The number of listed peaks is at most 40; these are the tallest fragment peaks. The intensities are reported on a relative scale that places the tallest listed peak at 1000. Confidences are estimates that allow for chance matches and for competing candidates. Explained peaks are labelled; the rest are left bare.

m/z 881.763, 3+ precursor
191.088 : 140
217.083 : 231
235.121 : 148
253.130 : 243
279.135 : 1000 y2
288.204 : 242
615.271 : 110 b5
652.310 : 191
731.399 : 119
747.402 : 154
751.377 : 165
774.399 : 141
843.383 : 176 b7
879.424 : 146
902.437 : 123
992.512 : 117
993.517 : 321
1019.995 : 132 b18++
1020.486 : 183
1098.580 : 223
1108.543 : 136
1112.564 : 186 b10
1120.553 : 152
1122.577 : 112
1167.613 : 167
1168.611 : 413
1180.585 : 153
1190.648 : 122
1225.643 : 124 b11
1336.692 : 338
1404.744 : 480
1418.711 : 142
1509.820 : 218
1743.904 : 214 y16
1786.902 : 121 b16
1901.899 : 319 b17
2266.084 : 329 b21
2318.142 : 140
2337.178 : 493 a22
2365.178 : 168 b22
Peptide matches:
  DRLDDIDGIVLTHGHEDHIGGVPY (confidence 90%)
Modifications: none
Cleavages seen: 10 of 23
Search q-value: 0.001
Species: Streptomyces rimosus
Measured neutral mass: 2642.267 Da
Stretches of unproven order: D1-D5, I6-D7, I9-V10, T12-E16, I19-G21, P23-Y24

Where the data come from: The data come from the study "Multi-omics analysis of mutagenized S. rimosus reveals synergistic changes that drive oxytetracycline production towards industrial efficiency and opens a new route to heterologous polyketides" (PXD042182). Sample from Streptomyces rimosus subsp. rimosus. The sample: material: cells. Protease: trypsin. Acquisition instrument: Q Exactive HF. Charge deconvolution was applied to those fragments whose charge was readable.